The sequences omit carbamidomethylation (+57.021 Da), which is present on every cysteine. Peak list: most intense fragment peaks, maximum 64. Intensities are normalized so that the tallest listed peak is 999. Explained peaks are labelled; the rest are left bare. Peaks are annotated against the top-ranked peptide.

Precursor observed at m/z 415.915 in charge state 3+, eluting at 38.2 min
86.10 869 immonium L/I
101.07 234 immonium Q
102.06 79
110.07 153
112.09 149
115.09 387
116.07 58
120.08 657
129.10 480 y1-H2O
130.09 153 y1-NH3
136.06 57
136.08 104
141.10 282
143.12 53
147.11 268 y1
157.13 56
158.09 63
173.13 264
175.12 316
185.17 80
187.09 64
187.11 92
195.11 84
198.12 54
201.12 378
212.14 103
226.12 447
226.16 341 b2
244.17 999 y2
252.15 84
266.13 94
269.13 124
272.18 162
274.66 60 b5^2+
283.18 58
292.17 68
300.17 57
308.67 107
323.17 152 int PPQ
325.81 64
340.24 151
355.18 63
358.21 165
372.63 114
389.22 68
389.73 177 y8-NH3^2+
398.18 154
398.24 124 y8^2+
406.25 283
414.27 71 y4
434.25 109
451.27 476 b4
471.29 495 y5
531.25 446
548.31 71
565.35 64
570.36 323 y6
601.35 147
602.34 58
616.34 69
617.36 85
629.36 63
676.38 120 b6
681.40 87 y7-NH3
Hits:
#1 KPPQPQVGGLPK	0.99
Chemical formula: C57H96N16O15; Calculated mass: 1244.7241 Da; Share of listed intensity explained: 44%; Precursor neutral mass: 1244.723 Da

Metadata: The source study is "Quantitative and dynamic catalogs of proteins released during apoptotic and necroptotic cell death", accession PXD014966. Derived from Homo sapiens. Recorded for this sample: time: 7 h; method: label-free. Protease for the digest: trypsin. Fragmented using HCD.